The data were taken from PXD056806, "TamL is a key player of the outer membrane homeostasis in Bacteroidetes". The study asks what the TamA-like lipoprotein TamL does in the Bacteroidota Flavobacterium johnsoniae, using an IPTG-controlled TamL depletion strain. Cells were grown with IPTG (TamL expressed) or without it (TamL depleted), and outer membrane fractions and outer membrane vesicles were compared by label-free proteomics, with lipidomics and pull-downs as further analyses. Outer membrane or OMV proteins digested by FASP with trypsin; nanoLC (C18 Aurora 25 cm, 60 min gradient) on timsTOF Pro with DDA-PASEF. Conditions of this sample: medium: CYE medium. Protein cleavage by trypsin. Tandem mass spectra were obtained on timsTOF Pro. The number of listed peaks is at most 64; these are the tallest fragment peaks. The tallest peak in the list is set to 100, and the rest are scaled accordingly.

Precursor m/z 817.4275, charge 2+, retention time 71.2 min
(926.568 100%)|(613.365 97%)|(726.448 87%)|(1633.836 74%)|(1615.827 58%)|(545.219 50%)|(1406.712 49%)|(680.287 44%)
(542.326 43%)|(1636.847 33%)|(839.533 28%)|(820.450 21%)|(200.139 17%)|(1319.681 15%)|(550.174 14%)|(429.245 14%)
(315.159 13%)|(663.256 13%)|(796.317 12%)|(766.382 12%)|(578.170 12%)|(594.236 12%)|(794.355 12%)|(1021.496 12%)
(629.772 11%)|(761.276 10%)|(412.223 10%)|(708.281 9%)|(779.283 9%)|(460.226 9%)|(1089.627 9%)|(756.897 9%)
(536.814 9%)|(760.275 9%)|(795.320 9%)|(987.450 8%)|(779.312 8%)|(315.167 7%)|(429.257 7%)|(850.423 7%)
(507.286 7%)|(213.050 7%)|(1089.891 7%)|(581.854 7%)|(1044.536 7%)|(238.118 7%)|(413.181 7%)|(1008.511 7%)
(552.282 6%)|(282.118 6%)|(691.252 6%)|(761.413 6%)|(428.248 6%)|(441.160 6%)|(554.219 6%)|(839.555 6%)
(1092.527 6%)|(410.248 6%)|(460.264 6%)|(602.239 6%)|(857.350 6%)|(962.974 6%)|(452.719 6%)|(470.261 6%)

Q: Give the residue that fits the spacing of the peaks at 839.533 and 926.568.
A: Spacing 87.035 -> serine (S), residue mass 87.032.

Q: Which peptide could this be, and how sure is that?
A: NLSDDYSLLAIQGPK (confidence 0.99)

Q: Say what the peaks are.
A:
m/z 429.245: y4
m/z 542.326: y5
m/z 613.365: y6
m/z 726.448: y7
m/z 839.533: y8
m/z 926.568: y9
m/z 1089.627: y10
m/z 1319.681: y12
m/z 1406.712: y13
m/z 315.167: b3
m/z 545.219: b5
m/z 708.281: b6
m/z 795.320: b7
m/z 1092.527: b10
m/z 412.223: y4-NH3
m/z 691.252: b6-NH3
m/z 200.139: a2
m/z 680.287: a6
m/z 1633.836: p

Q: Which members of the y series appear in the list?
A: y4, y5, y6, y7, y8, y9, y10, y12 and y13.

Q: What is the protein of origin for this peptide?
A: Aminomethyltransferase (gcvT, A0A1M7BDJ6), residues 135 to 149.